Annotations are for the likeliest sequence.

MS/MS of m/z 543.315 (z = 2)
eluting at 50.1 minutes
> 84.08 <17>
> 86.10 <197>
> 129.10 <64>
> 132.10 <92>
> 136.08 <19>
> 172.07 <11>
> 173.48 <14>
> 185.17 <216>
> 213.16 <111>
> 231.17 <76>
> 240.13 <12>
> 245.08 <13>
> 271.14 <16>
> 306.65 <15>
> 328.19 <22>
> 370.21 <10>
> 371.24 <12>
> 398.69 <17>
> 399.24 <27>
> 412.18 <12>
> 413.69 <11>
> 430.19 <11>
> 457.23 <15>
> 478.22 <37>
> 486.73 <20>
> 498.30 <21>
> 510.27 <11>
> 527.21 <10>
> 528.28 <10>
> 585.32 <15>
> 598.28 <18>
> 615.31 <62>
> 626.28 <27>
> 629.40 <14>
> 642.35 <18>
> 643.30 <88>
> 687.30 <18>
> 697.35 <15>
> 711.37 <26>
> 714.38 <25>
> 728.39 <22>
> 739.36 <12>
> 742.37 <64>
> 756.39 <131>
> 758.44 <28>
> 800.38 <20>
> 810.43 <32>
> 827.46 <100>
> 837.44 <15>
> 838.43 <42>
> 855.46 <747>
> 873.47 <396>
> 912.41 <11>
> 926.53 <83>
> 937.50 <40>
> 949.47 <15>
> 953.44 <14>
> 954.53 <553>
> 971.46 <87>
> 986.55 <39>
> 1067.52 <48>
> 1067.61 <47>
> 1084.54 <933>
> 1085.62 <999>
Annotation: {"y1+": 132.10, "y2+": 231.17, "y6+": 629.40, "y7+": 758.44, "y8+": 873.47, "y9+": 986.55, "b2+": 213.16, "b3+": 328.19, "b4+": 457.23, "b5+": 585.32, "b6+": 642.35, "b7+": 756.39, "b8+": 855.46, "b9+": 954.53, "b7-NH3+": 739.36, "b8-H2O+": 837.44, "b8-NH3+": 838.43, "b9-NH3+": 937.50, "a2+": 185.17, "a7+": 728.39, "a8+": 827.46, "a9+": 926.53, "precursor+": 1085.62, "internal GN": 172.07, "internal DE": 245.08, "internal GNV": 271.14, "internal GNVV": 370.21, "internal KGNV": 399.24, "internal DEKG": 430.19, "imm(L/I)": 86.10}
ID: VIDEKGNVVL [very strong, 99%]
Calculated monoisotopic mass: 1084.6128 Da
Neutral mass: 1084.615 Da

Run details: The material is from Homo sapiens. Recorded for this sample: run type: fraction series; strain: SK-N-MC expressing HLA-A*02:01; material: cells; health: Ewing sarcoma; treatment: untreated; extract: HLA class I peptides (bb7.2 immunoprecipitation); fraction: 8. The peptides were analyzed without enzymatic digestion. Instrument of acquisition: Orbitrap Fusion.